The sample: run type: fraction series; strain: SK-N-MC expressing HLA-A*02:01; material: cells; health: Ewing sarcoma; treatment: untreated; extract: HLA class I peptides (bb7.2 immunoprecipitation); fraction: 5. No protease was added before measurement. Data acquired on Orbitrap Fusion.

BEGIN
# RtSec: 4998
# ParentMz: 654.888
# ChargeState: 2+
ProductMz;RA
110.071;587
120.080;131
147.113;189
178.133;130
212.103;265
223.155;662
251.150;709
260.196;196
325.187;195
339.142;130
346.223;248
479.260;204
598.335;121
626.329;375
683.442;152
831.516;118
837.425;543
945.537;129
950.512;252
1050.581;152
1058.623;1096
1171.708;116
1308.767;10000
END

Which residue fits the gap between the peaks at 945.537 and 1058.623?
The interval measures 113.086 and matches leucine or isoleucine (L/I), residue mass 113.084.

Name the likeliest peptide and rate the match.
HLLDFPNIVIK
Certainty: almost certain, 99%
Next best: none found

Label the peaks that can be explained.
147.113 (y1) | 260.196 (y2) | 683.442 (y6) | 945.537 (y8) | 1058.623 (y9) | 1171.708 (y10) | 251.150 (b2) | 479.260 (b4) | 626.329 (b5) | 837.425 (b7) | 950.512 (b8) | 346.223 (b3-H2O) | 223.155 (a2) | 598.335 (a5) | 1308.767 (parent) | 325.187 (internal-PNI) | 110.071 (imm(H)) | 120.080 (imm(F))

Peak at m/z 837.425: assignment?
m/z 837.425 is identified as b7, representing the first 7 residues (HLLDFPN), charge 1+.

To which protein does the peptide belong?
Pre-mRNA-processing-splicing factor 8 (PRPF8, Q6P2Q9), residues 1875 to 1885.

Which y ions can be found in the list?
y1, y2, y6, y8, y9 and y10.